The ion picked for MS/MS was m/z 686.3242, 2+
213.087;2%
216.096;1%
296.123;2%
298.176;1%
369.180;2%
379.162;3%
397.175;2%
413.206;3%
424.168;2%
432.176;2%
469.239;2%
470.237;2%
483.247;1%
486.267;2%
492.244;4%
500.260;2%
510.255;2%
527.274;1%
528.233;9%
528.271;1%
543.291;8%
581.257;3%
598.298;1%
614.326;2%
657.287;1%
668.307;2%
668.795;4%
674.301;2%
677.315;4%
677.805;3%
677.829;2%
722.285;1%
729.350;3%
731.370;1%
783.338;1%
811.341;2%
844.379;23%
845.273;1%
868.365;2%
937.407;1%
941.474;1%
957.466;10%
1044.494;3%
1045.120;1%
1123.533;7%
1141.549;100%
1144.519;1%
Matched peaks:
486.267  y4
543.291  y5 +G
614.326  y6 +A
729.350  y7 +D
844.379  y8 +D
957.466  y9 +L
1044.494  y10 +S
1141.549  y11 +P
528.271  b5
469.239  y4-NH3
1123.533  y11-H2O
213.087  b2-H2O
397.175  b4-H2O
510.255  b5-H2O
811.341  b8-H2O
868.365  b9-H2O
677.315  p-H2O++
677.805  p-NH3++
298.176  internal PSL
413.206  internal PSLD
528.233  internal PSLDD
Sequence: ETPSLDDAGNQPK [0.99]
Mods: none | Error: +1.8 ppm | Share of listed intensity explained: 80% | Backbone bonds with an ion: 8 of 12 | Measured neutral mass: 1370.634 Da

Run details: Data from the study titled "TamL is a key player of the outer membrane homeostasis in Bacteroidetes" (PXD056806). Organism: Flavobacterium johnsoniae. Sample details: medium: CYE medium. For digestion, trypsin was used. MS instrument: timsTOF Pro.